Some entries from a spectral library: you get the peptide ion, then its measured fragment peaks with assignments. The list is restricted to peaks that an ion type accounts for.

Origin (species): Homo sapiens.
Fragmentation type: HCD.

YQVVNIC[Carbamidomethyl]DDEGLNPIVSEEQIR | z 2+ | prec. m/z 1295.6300
136.075 : 367 imm Y
175.119 : 231 y1
200.139 : 85 int(QV-CO)
214.118 : 132 int(VN)
228.135 : 111 int(QV)
275.100 : 123 b2-NH3
288.202 : 85 y2
292.129 : 1000 b2
313.186 : 144 int(VVN)
327.201 : 134 int(QVV)
391.090 : 47 int(C[Carbamidomethyl]DD)
391.197 : 670 b3
416.260 : 116 y3
426.269 : 48 int(VVNI)
462.270 : 48 a4
490.266 : 115 b4
545.304 : 197 y4
587.280 : 167 b5-NH3
604.309 : 73 b5
674.346 : 105 y5
700.365 : 72 b6-NH3
717.393 : 171 b6
761.377 : 972 y6
860.446 : 415 y7
973.527 : 52 y8
1070.582 : 970 y9
1184.628 : 439 y10
1354.730 : 266 y12
1483.780 : 130 y13
1598.803 : 110 y14
1713.825 : 119 y15
1856.841 : 50 y16-NH3
1873.856 : 360 y16
1986.929 : 76 y17
2100.991 : 146 y18
How sure: near certain

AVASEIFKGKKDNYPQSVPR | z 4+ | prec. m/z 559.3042
120.081 : 288 imm F
131.081 : 58 int(AS-CO)
136.075 : 255 imm Y
141.065 : 91 int(AS-H2O)
143.117 : 1000 a2
159.076 : 84 int(AS)
171.112 : 276 b2
175.118 : 150 y1
197.128 : 72 int(VP)
199.071 : 48 int(SE-H2O)
217.081 : 66 int(SE)
226.118 : 60 int(PQ)
255.144 : 42 y2-NH3
270.107 : 149 int(ASE-H2O)
272.171 : 80 y2
276.170 : 50 int(FK)
288.117 : 132 int(ASE)
342.195 : 163 y6++
458.273 : 123 y4
586.331 : 78 y5
683.380 : 475 y6
688.698 : 197 y18+++
694.864 : 67 y12++
758.913 : 70 y13++
832.447 : 125 y14++
888.987 : 47 y15++
How sure: near certain

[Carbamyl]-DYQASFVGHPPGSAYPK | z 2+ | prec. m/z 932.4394
129.102 : 136 y1-H2O
130.086 : 34 y1-NH3
136.076 : 485 imm Y
147.113 : 124 y1
200.103 : 54 int(QA)
226.155 : 106 y2-H2O
244.165 : 674 y2
261.123 : 34 int(YP)
292.129 : 237 int(YQ)
322.103 : 235 b2
339.166 : 48 int(PPGS)
363.167 : 44 int(YQA)
407.229 : 108 y3
410.203 : 88 int(PPGSA)
432.151 : 70 b3-H2O
433.135 : 39 b3-NH3
450.161 : 273 b3
476.214 : 50 int(PGSAY)
521.199 : 318 b4
573.266 : 290 int(PPGSAY)
590.220 : 183 b5-H2O
608.230 : 102 b5
719.371 : 131 y7
737.290 : 96 b6-H2O
798.415 : 82 y8-H2O
816.425 : 1000 y8
953.483 : 57 y9
1010.502 : 161 y10
1020.450 : 56 a9
1048.446 : 66 b9
1109.582 : 74 y11
1256.643 : 55 y12
1343.675 : 99 y13
1414.714 : 92 y14
1620.707 : 51 b15
1621.714 : 59 b15 13C
How sure: near certain

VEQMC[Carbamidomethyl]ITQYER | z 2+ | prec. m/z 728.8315
133.043 : 150 imm C(cam)
136.075 : 22 imm Y
158.092 : 18 y1-NH3
175.118 : 340 y1
201.123 : 554 a2
229.117 : 501 b2
232.110 : 108 int(QM-CO)
240.097 : 159 int(EQ-H2O)
246.125 : 39 int(C[Carbamidomethyl]I-CO)
258.108 : 163 int(EQ)
260.106 : 75 int(QM)
274.121 : 42 int(C[Carbamidomethyl]I)
292.077 : 62 int(MC[Carbamidomethyl])
304.161 : 125 y2
329.180 : 16 a3
339.166 : 21 b3-H2O
357.176 : 521 b3
375.169 : 16 int(C[Carbamidomethyl]IT)
405.161 : 24 int(MC[Carbamidomethyl]I)
420.135 : 52 int(QMC[Carbamidomethyl])
450.196 : 22 y3-NH3
467.224 : 240 y3
485.224 : 62 y7++
578.260 : 41 y4-NH3
595.280 : 244 y4
605.770 : 407 y9-H2O++
679.299 : 19 y10++
696.329 : 877 y5
809.412 : 487 y6
952.415 : 42 y7-NH3
969.442 : 1000 y7
1100.483 : 824 y8
1210.536 : 20 y9-H2O
1211.517 : 161 y9-NH3
1228.541 : 316 y9
1357.590 : 56 y10
How sure: near certain

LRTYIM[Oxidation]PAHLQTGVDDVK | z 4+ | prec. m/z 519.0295
110.072 : 277 imm H
129.103 : 627 y1-H2O
130.087 : 171 y1-NH3
136.077 : 1000 imm Y
147.114 : 306 y1
246.182 : 498 y2
306.158 : 179 int(PAH)
476.238 : 146 y4
506.313 : 159 a4
534.307 : 659 b4
547.298 : 90 int(PAHLQ)
556.293 : 167 y10++
619.397 : 234 a5
632.332 : 174 y6
640.339 : 418 y12++
647.391 : 771 b5
733.374 : 169 y7
844.408 : 84 y8-NH3
861.434 : 96 y8
974.515 : 127 y9
How sure: near certain